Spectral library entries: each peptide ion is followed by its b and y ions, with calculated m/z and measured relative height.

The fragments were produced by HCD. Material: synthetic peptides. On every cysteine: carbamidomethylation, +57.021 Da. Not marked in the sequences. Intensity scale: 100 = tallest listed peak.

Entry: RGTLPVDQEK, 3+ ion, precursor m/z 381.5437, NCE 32
#1 147.113   20 [y1]
#2 158.092   4 [b3(2+)]
#3 214.130   11 [b2]
#4 263.161   1 [b5(2+)]
#5 276.155   11 [y2]
#6 315.178   58 [b3]
#7 358.185   12 [y6(2+)]
#8 404.214   11 [y3]
#9 428.262   100 [b4]
#10 434.238   2 [b8(2+)]
#11 519.241   39 [y4]
#12 618.309   23 [y5]
#13 715.362   15 [y6]

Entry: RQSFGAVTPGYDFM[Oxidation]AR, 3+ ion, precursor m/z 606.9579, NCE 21
#1 324.167   2 [b6(2+)]
#2 373.701   8 [b7(2+)]
#3 424.225   35 [b8(2+)]
#4 486.716   100 [y8(2+)]
#5 501.262   2 [b10(2+)]
#6 537.240   18 [y9(2+)]
#7 540.260   2 [y4]
#8 576.289   1 [b5]
#9 647.326   14 [b6]
#10 655.287   5 [y5]
#11 746.394   29 [b7]
#12 818.350   3 [y6]
#13 847.442   47 [b8]
#14 875.372   6 [y7]
#15 972.424   46 [y8]
#16 1001.516   1 [b10]
#17 1073.472   3 [y9]

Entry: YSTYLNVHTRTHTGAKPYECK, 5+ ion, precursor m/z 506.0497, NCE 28
#1 147.113   5 [y1]
#2 251.103   15 [b2]
#3 307.143   15 [y2]
#4 348.655   15 [y5(2+)]
#5 352.150   3 [b3]
#6 412.702   2 [y6(2+)]
#7 483.242   1 [y12(3+)]
#8 516.924   8 [y13(3+)]
#9 527.255   6 [y9(2+)]
#10 540.261   4 [b9(2+)]
#11 562.611   24 [y14(3+)]
#12 595.634   13 [y15(3+)]
#13 595.785   1 [y10(2+)]
#14 599.249   3 [y4]
#15 628.298   6 [b5]
#16 633.648   58 [y16(3+)]
#17 671.343   100 [y17(3+)]
#18 696.302   19 [y5]
#19 724.359   2 [y12(2+)]
#20 725.697   73 [y18(3+)]
#21 759.380   4 [y19(3+)]
#22 774.883   5 [y13(2+)]
#23 824.397   1 [y6]
#24 843.412   10 [y14(2+)]
#25 892.947   1 [y15(2+)]
#26 949.968   4 [y16(2+)]
#27 952.456   3 [y8]
#28 1053.503   1 [y9]

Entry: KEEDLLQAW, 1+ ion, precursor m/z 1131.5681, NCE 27
#1 258.145   3 [b2]
#2 387.187   4 [b3]
#3 404.193   2 [y3]
#4 502.214   18 [b4]
#5 615.298   31 [b5]
#6 630.361   3 [y5]
#7 728.383   65 [b6]
#8 856.441   67 [b7]
#9 874.430   2 [y7]
#10 927.478   100 [b8]